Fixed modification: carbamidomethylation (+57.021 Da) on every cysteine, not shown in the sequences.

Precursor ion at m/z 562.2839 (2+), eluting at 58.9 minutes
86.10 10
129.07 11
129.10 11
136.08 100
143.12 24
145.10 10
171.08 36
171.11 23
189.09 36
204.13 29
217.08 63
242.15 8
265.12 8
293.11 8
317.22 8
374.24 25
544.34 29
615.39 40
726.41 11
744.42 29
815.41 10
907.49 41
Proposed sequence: TDYEAGIGLGK
Probability correct: 99%
Mods: none; Monoisotopic mass: 1122.5557 Da; Explained intensity: 90%; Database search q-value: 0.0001; Source protein: Translation initiation factor IF-2 (infB, A0AAJ5SH03); Residues: 888-898; Order not fixed by the main ion series: T1-D2, G6-I7, G10-K11
Explained peaks: 204.13 y2, 317.22 y3, 374.24 y4, 544.34 y6, 615.39 y7, 744.42 y8, 907.49 y9, 217.08 b2, 129.10 y1-H2O, 726.41 y8-H2O, 189.09 a2, 129.07 internal AG, 143.12 internal GI-CO, 171.11 internal GI, 242.15 internal AGI, 265.12 internal YE-CO, 293.11 internal YE, 86.10 imm L/I, 136.08 imm Y

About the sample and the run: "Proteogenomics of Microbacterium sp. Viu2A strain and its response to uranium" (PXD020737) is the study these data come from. Sample from Microbacterium sp. Shotgun proteomics of the bacterium Microbacterium sp. Viu2A exposed to 10 µM uranyl nitrate versus an unexposed control. Cells were sampled 30 min, 4 h and 24 h after exposure, and proteins were identified against a database derived from the strain's complete genome. Proteins separated briefly by SDS-PAGE, excised as polyacrylamide bands, trypsin-digested; peptides analysed by nanoLC-MS/MS on a Q Exactive HF with a 180-min gradient. Recorded for this sample: strain: Viu2A. Cleaved with trypsin. Analysis was carried out on Q Exactive HF.